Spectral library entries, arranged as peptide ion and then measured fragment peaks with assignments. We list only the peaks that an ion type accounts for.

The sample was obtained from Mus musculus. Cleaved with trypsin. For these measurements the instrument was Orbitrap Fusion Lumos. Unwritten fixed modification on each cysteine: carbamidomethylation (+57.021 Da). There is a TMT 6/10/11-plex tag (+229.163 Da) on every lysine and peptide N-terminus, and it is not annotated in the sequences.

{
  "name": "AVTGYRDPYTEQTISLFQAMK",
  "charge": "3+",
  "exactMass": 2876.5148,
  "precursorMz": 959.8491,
  "mz_values": [120.081, 136.076, 173.129, 200.103, 201.124, 212.103, 213.087, 230.114, 230.171, 231.098, 233.129, 261.124, 273.213, 276.135, 301.208, 344.161, 347.172, 362.172, 372.282, 376.277, 400.277, 439.260, 496.773, 501.325, 507.317, 536.786, 558.346, 578.355, 619.274, 668.351, 688.402, 689.388, 693.415, 706.414, 721.409, 741.877, 742.379, 805.906, 806.408, 847.425, 853.482, 856.430, 856.932, 860.485, 877.512, 903.966, 912.975, 913.474, 934.990, 947.482, 947.984, 956.488, 956.990, 966.566, 975.511, 992.537, 1004.025, 1053.598, 1166.682, 1235.626, 1482.742],
  "intensity_values": [22, 12, 7, 3, 7, 5, 4, 4, 100, 3, 6, 5, 20, 13, 41, 6, 6, 5, 9, 51, 27, 5, 25, 13, 39, 5, 15, 43, 4, 3, 4, 15, 6, 20, 9, 13, 14, 20, 26, 11, 23, 17, 23, 9, 5, 5, 7, 9, 4, 13, 25, 11, 16, 6, 44, 21, 3, 17, 4, 5, 6],
  "ion": ["immonium F", "immonium Y", "VT-CO internal", "QA internal", "VT internal", "QT-H2O internal", "DP internal", "QT internal", "cleaved tag", "TE internal", "PY-CO internal", "PY internal", "a1", "FQ internal", "b1", "PYT-H2O internal", "FQA internal", "PYT internal", "a2", "y1", "b2", "b6²⁺", "b7²⁺", "b3", "y2", "b8-NH3²⁺", "b4", "y3", "PYTEQ internal", "b10-H2O²⁺", "y4-H2O", "y4-NH3", "a5", "y4", "b5", "b11²⁺", "b11²⁺ iso1", "b12²⁺", "b12²⁺ iso1", "b13-H2O²⁺", "y5", "b13²⁺", "b13²⁺ iso1", "b6-NH3", "b6", "b14-H2O²⁺", "b14²⁺", "b14²⁺ iso1", "y14-NH3²⁺", "b15-H2O²⁺", "b15-NH3²⁺", "b15²⁺", "b15²⁺ iso1", "y6", "b7-NH3", "b7", "b16-H2O²⁺", "y7", "y8", "b9-NH3", "b11"]
}
Reliability: 99%

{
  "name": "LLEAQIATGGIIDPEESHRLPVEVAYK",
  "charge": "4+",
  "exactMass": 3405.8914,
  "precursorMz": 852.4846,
  "mz_values": [136.076, 155.082, 159.077, 173.092, 185.129, 197.129, 199.108, 200.103, 216.098, 227.103, 228.135, 230.171, 287.136, 315.260, 326.172, 329.183, 343.255, 356.146, 376.277, 428.345, 456.339, 539.340, 557.387, 585.382, 610.377, 628.425, 652.402, 656.419, 709.446, 720.931, 736.339, 756.483, 764.448, 764.949, 766.467, 784.478, 828.968, 838.488, 869.567, 893.489, 893.991, 897.562, 933.509, 942.016, 968.599, 999.529, 1000.031, 1034.609, 1069.646, 1126.665, 1147.693, 1148.695, 1183.688, 1184.692],
  "intensity_values": [2, 2, 4, 3, 2, 3, 3, 6, 7, 4, 2, 28, 4, 6, 3, 3, 15, 3, 19, 2, 18, 17, 4, 55, 16, 3, 2, 39, 9, 2, 6, 12, 5, 8, 2, 100, 4, 5, 2, 3, 4, 18, 4, 35, 10, 3, 5, 12, 3, 3, 4, 5, 7, 8],
  "ion": ["immonium Y", "AT-H2O internal", "TG internal", "AT internal", "IA internal", "PV internal", "PE-CO internal", "AQ internal", "TGG internal", "PE internal", "GGI internal", "cleaved tag", "ATGG internal", "a1", "IDP internal", "TGGI internal", "b1", "PEE internal", "y1", "a2", "b2", "y2", "a3", "b3", "y3", "a4", "y9²⁺", "b4", "y4", "y10²⁺", "PEESHR internal", "a5", "y11²⁺", "y11²⁺ iso1", "b5-H2O", "b5", "y12²⁺", "y5", "a6", "y13²⁺", "y13²⁺ iso1", "b6", "y14-NH3²⁺", "y14²⁺", "b7", "y15²⁺", "y15²⁺ iso1", "y7", "b8", "b9", "y8", "y8 iso1", "b10", "b10 iso1"]
}
Reliability: 99%

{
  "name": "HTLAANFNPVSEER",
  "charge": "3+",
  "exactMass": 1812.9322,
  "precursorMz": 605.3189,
  "mz_values": [120.081, 143.082, 158.093, 169.134, 175.119, 186.088, 197.129, 217.082, 225.637, 230.171, 234.124, 234.643, 262.119, 266.150, 282.179, 284.161, 287.136, 291.185, 304.162, 317.698, 326.703, 339.235, 358.683, 362.222, 367.230, 419.243, 433.205, 440.283, 450.267, 468.278, 492.778, 503.211, 520.237, 553.367, 563.352, 581.362, 619.305, 624.405, 634.388, 652.399, 698.348, 699.334, 716.359, 723.437, 813.376, 830.402, 837.479, 977.470, 984.548],
  "intensity_values": [60, 4, 8, 22, 36, 6, 7, 5, 6, 40, 8, 15, 7, 3, 11, 7, 6, 33, 31, 4, 54, 6, 10, 20, 29, 16, 6, 4, 14, 52, 6, 6, 39, 5, 11, 37, 22, 5, 4, 49, 8, 10, 100, 40, 8, 24, 41, 8, 4],
  "ion": ["immonium F", "AA internal", "y1-NH3", "PV-CO internal", "y1", "AN internal", "PV internal", "SE internal", "b2-H2O²⁺", "cleaved tag", "NF-CO internal", "b2²⁺", "NF internal", "PVS-H2O internal", "b3-H2O²⁺", "PVS internal", "y2-NH3", "b3²⁺", "y2", "b4-H2O²⁺", "b4²⁺", "a1", "y6²⁺", "b5²⁺", "b1", "b6²⁺", "y3", "a2", "b2-H2O", "b2", "b7²⁺", "y4-NH3", "y4", "a3", "b3-H2O", "b3", "y5", "a4", "b4-H2O", "b4", "y6-H2O", "y6-NH3", "y6", "b5", "y7-NH3", "y7", "b6", "y8", "b7"]
}
Reliability: 99%

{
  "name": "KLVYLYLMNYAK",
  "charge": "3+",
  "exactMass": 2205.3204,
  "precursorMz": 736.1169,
  "mz_values": [136.076, 230.171, 246.091, 249.160, 250.119, 277.155, 278.114, 294.219, 350.761, 359.175, 376.277, 400.295, 429.304, 447.314, 481.827, 538.369, 559.435, 587.429, 592.366, 610.377, 619.901, 672.519, 676.443, 700.514, 707.395, 724.421, 771.587, 799.582, 838.435, 855.461, 934.650, 962.645, 968.545, 1047.734, 1075.729, 1131.607, 1132.610, 1210.797, 1238.794, 1351.878],
  "intensity_values": [34, 54, 6, 9, 4, 8, 2, 13, 33, 3, 43, 76, 3, 43, 100, 86, 4, 17, 2, 25, 37, 5, 11, 18, 6, 26, 5, 21, 3, 23, 8, 25, 10, 4, 18, 4, 4, 3, 7, 2],
  "ion": ["immonium Y", "cleaved tag", "MN internal", "YL-CO internal", "NY-CO internal", "YL internal", "NY internal", "b1²⁺", "b2²⁺", "LMN internal", "y1", "b3²⁺", "y2-H2O", "y2", "b4²⁺", "b5²⁺", "a1", "b1", "y3-H2O", "y3", "b6²⁺", "a2", "b7²⁺", "b2", "y4-NH3", "y4", "a3", "b3", "y5-NH3", "y5", "a4", "b4", "y6", "a5", "b5", "y7", "y7 iso1", "a6", "b6", "b7"]
}
Reliability: 99%